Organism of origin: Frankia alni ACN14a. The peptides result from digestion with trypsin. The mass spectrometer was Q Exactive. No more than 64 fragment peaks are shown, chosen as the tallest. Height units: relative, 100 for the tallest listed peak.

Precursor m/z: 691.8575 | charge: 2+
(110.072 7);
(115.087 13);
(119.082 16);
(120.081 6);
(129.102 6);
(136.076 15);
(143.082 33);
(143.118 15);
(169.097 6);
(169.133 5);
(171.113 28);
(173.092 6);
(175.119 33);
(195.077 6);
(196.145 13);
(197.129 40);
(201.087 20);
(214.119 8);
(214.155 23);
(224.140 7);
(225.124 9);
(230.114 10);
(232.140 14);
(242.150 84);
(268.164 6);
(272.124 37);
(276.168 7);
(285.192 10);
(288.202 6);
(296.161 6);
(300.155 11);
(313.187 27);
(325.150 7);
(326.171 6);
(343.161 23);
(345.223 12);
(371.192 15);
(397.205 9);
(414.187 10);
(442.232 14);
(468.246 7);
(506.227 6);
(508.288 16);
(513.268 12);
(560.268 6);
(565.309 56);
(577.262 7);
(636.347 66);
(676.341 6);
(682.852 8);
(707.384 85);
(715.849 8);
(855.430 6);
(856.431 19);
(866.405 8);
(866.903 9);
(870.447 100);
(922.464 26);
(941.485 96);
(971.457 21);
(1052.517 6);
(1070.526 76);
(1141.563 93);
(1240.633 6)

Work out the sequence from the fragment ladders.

The precursor appears at m/z 691.8575 with charge 2+; its neutral mass is 1381.700 Da.

We read the y series from the C-terminus, starting from water plus a proton (19.018):
y1 175.119: +156.101 = R
y2 232.140: +57.021 = G
y3 345.223: +113.083 = L/I
y4 508.288: +163.065 = Y
y5 565.309: +57.021 = G
y6 636.347: +71.038 = A
y7 707.384: +71.037 = A
y8 870.447: +163.063 = Y
y9 941.485: +71.038 = A
y10 1070.526: +129.041 = E
y11 1141.563: +71.037 = A
y12 1240.633: +99.070 = V
Gap from the last y ion to MH+: 142.07 = tentatively A + A

From the N-terminus, the b series, with one proton (1.007) as its origin:
b2 143.082: +142.075 = tentatively A + A
b3 242.150: +99.068 = V
b4 313.187: +71.037 = A
b5 442.232: +129.045 = E
b6 513.268: +71.036 = A

These singly charged ions give only part of the sequence: <142.075>VAEAYAAGYLGR. L is written for L/I.

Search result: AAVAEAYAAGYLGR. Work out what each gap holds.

The gap of 142.075 is AA, calculated 142.074.
Whole peptide: calculated 1381.699 Da, measured 1381.700.

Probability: 0.99
Fragment annotation:
y(1)	175.119
y(2)	232.140
y(3)	345.223
y(4)	508.288
y(5)	565.309
y(6)	636.347
y(7)	707.384
y(8)	870.447
y(9)	941.485
y(10)	1070.526
y(11)	1141.563
y(12)	1240.633
b(2)	143.082
b(3)	242.150
b(4)	313.187
b(5)	442.232
b(6)	513.268
y(10)-H2O	1052.517
b(3)-H2O	224.140
a(2)	115.087
a(3)	214.155
a(4)	285.192
prec-H2O 2+	682.852
internal AV-CO	143.118
internal AV	171.113
internal AE-CO	173.092
internal AE	201.087
internal AEA	272.124
internal VAE	300.155
internal AVAE	371.192
imm Y	136.076